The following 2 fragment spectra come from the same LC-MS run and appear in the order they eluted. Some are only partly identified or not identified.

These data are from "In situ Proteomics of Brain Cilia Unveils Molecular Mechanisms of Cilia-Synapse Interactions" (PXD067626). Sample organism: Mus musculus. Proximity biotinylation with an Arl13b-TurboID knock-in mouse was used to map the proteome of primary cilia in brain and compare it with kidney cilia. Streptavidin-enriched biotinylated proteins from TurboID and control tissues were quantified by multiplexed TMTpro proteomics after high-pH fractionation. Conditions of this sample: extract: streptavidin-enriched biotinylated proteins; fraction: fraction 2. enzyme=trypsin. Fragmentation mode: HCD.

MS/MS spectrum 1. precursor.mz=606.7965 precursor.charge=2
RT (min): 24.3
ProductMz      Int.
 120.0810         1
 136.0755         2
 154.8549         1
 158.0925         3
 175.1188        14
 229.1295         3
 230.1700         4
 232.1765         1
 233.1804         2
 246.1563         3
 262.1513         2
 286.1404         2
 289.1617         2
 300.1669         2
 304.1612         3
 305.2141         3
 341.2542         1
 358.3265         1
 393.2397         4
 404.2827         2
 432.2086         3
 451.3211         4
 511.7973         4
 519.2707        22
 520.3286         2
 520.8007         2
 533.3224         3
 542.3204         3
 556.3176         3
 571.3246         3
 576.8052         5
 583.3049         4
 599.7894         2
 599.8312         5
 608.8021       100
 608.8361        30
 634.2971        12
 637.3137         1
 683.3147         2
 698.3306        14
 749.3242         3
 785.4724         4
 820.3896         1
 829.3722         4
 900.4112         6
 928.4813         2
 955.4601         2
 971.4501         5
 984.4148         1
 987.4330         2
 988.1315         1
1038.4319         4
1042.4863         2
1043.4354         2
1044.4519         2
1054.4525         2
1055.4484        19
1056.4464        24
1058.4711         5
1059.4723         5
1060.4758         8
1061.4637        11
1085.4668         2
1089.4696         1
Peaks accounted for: none made
Call: none found

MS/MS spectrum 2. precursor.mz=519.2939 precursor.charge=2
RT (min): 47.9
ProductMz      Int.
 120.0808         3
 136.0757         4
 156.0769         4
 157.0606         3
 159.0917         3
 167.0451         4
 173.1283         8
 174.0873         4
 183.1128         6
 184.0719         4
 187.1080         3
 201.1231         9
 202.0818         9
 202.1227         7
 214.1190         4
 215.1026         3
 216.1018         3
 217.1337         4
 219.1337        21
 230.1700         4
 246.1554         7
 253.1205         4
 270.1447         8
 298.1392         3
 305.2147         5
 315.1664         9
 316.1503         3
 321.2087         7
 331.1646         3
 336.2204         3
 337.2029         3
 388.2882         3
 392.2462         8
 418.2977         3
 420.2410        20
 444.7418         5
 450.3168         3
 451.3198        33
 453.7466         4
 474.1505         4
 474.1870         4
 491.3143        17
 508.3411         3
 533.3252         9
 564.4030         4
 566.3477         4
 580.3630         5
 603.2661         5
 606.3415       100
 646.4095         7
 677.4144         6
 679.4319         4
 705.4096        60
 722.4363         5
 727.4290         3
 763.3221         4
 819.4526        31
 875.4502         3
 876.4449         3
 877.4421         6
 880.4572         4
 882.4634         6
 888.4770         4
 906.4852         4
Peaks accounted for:
219.1337	y2+ +SL
392.2462	b1+ +[+304.2071]-S
491.3143	b2+ +V
606.3415	b3+ +D
705.4096	b4+ +V
819.4526	b5+ +N
906.4852	b6+ +S
201.1231	y2-H2O+
315.1664	y3-H2O+
316.1503	y3-NH3+
888.4770	b6-H2O+
677.4144	a4+
174.0873	NS-CO internal
184.0719	NS-H2O internal
187.1080	VD-CO internal
202.0818	NS internal
214.1190	VN internal
215.1026	VD internal
305.2147	whole tag
Call: [+304.2071]-SVDVNSL, fairly high, 90%
Protein: LIM and senescent cell antigen-like-containing domain protein 2 (Lims2, Q91XD2) | Organism: Mus musculus